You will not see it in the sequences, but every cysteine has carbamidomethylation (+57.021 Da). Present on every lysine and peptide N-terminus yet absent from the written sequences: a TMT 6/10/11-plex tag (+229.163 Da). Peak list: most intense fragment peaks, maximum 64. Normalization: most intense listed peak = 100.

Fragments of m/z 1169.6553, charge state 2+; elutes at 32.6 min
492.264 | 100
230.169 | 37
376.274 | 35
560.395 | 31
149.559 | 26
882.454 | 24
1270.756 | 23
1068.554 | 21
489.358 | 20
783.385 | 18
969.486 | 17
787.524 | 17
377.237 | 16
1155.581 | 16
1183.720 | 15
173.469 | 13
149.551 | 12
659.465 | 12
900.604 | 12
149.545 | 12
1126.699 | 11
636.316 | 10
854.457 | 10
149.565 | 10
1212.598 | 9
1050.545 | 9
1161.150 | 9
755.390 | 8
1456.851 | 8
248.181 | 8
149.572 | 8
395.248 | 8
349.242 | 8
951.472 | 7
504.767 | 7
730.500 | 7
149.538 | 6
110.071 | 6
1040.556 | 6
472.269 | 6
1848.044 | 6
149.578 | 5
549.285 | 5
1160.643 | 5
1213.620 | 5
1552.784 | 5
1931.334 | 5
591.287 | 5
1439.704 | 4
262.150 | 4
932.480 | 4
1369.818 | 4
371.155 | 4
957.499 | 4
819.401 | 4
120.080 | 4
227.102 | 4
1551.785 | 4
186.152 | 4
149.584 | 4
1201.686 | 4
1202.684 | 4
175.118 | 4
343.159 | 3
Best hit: FN(deam)GSFVSVSGPELGAVAIK
Assignment confidence: high
Modified residues: deamidation on N2
Monoisotopic mass: 2337.2986 Da
Mass error: -1.1 ppm
Share of listed intensity explained: 74%
Protein: acetyl-CoA C-acetyltransferase (CTHT_0034340, G0S665)
Residues: 49-67
Residues the ladder does not order: P11-E12
Explained peaks:
m/z 376.274: y1
m/z 489.358: y2
m/z 560.395: y3
m/z 659.465: y4
m/z 730.500: y5
m/z 787.524: y6
m/z 900.604: y7
m/z 1126.699: y9
m/z 1183.720: y10
m/z 1270.756: y11
m/z 1369.818: y12
m/z 1456.851: y13
m/z 377.237: b1
m/z 492.264: b2
m/z 549.285: b3
m/z 636.316: b4
m/z 783.385: b5
m/z 882.454: b6
m/z 969.486: b7
m/z 1068.554: b8
m/z 1155.581: b9
m/z 1212.598: b10
m/z 1551.785: b13
m/z 951.472: b7-H2O
m/z 1050.545: b8-H2O
m/z 349.242: a1
m/z 755.390: a5
m/z 854.457: a6
m/z 1040.556: a8
m/z 1160.643: parent-H2O(2+)
m/z 1161.150: parent-NH3(2+)
m/z 227.102: internal PE
m/z 371.155: internal SGPE
m/z 120.080: immonium F
m/z 230.169: whole tag
m/z 1552.784: b13 M+1

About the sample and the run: Sample organism: Thermochaetoides thermophila. Conditions of this sample: strain: CGMCC 3.17990; material: mycelium; medium: CCM medium; time: 3 days growth; temperature: 30, 50 and 55 °C mixed in one TMT set; fraction: 11. Digestion enzyme: trypsin. The spectra come from Q Exactive Plus, and fragmentation was by HCD.